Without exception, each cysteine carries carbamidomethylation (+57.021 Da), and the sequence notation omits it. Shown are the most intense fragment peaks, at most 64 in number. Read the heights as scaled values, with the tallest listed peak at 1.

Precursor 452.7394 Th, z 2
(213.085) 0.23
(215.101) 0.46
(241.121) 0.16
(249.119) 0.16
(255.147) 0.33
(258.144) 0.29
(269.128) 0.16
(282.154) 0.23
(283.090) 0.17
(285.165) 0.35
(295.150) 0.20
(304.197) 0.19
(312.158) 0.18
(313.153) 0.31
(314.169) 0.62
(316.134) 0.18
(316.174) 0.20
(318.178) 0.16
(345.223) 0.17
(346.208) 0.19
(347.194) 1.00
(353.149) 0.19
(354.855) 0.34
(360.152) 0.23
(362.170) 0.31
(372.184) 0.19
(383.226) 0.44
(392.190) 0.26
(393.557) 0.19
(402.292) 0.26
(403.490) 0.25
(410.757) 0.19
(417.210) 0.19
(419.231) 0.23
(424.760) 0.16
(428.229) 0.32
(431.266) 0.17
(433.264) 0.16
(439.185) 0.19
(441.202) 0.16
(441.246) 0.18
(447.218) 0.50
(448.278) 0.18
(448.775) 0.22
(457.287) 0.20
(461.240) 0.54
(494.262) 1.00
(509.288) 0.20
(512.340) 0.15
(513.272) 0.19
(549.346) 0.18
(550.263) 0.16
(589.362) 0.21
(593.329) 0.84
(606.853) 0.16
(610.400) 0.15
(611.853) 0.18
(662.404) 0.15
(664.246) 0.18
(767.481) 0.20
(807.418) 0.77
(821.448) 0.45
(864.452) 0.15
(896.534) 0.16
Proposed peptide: PDVVFAEK
Conf.: 0.98
PTMs: none
Matched intensity: 31%
Taxon: Escherichia coli
Termini: one end was not made by the enzyme
Assigned peaks:
mz,ion
347.194,y3
494.262,y4
593.329,y5
807.418,y7
314.169,DVV internal
461.240,DVVF internal
258.144,y2-H2O
213.085,b2
312.158,b3

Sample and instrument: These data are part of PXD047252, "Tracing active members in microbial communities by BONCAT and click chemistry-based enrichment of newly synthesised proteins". Species listed for the study: Saccharomyces cerevisiae and Escherichia coli str. K-12 substr. W3110. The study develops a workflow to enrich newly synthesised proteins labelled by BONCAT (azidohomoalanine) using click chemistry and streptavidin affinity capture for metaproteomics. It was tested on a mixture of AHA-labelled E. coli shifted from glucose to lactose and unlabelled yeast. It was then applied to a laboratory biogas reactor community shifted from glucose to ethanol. Ball-mill lysis, acetone or methanol/chloroform protein extraction, click-chemistry biotin tagging, enrichment on amino acid-blocked streptavidin beads with DTT elution, FASP tryptic digestion; nanoLC timsTOF Pro in PASEF mode. Proteolytic enzyme: trypsin. Acquisition was done on Bruker Daltonics timsTOF series.